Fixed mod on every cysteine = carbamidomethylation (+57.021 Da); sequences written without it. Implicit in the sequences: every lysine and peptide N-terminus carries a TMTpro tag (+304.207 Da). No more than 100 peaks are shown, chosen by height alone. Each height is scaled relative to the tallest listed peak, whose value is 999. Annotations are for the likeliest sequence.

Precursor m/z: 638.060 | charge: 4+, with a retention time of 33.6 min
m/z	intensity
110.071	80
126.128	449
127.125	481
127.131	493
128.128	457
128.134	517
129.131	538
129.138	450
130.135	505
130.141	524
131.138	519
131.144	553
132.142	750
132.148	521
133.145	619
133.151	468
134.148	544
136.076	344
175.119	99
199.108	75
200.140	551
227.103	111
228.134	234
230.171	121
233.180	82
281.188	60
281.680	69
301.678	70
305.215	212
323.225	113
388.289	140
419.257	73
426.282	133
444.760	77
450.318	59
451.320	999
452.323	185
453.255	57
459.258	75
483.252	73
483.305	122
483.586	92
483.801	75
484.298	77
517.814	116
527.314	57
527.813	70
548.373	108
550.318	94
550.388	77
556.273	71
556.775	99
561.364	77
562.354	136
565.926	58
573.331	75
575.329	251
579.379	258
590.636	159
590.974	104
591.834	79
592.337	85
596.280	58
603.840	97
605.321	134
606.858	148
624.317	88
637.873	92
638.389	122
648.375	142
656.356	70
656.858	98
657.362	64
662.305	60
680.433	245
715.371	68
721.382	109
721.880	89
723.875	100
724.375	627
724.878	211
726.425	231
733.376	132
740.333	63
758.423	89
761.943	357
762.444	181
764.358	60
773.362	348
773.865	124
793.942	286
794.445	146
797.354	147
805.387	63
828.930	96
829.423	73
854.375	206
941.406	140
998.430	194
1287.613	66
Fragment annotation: 451.320 = y1+ | 579.379 = y2+ | 680.433 = y3+ | 419.257 = b1+ | 426.282 = b2++ | 483.305 = b3++ | 624.317 = b5++ | 561.364 = y2-H2O+ | 562.354 = y2-NH3+ | 281.680 = y2-NH3++ | 444.760 = y5-H2O++ | 517.814 = b4-H3PO4++ | 575.329 = b5-H3PO4++ | 1287.613 = b6-NH3+ | 603.840 = b6-H3PO4++ | 773.362 = b9-H3PO4++ | 305.215 = whole tag | 126.128 = tag reporter | 127.125 = tag reporter | 127.131 = tag reporter | 128.128 = tag reporter | 128.134 = tag reporter | 129.131 = tag reporter | 129.138 = tag reporter | 130.135 = tag reporter | 130.141 = tag reporter | 131.138 = tag reporter | 131.144 = tag reporter | 132.142 = tag reporter | 132.148 = tag reporter | 133.145 = tag reporter | 133.151 = tag reporter | 134.148 = tag reporter | 452.323 = y1+ isotope | 773.865 = b9-H3PO4++ isotope
Match: NKNS(+79.97)DGGS(+79.97)DPETQK
Estimated confidence: 99%
Could also be: none found
PTMs: phosphorylation on S4 and phosphorylation on S8 | Molecular formula: C81[13C]21H170N22[15N]6O42P2 | Theoretical neutral mass: 2548.2029 Da | Matched intensity: 59% | Protein: WW domain-binding protein 4 (WBP4, O75554) | Residues: 255-268 | Organism: Homo sapiens

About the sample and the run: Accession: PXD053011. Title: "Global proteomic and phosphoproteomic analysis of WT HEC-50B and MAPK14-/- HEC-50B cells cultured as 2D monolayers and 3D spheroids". Taxonomy: Homo sapiens. The sample: strain: HEC-50B; material: cells; time: 12 days culture; extract: phosphopeptides (Fe-NTA enrichment); mixed conditions: wild type and MAPK14 knockout, 2D monolayer and 3D spheroid; fraction: 2. Digestion protease: trypsin. The instrument in this experiment was Orbitrap Exploris 480; ions were fragmented by HCD.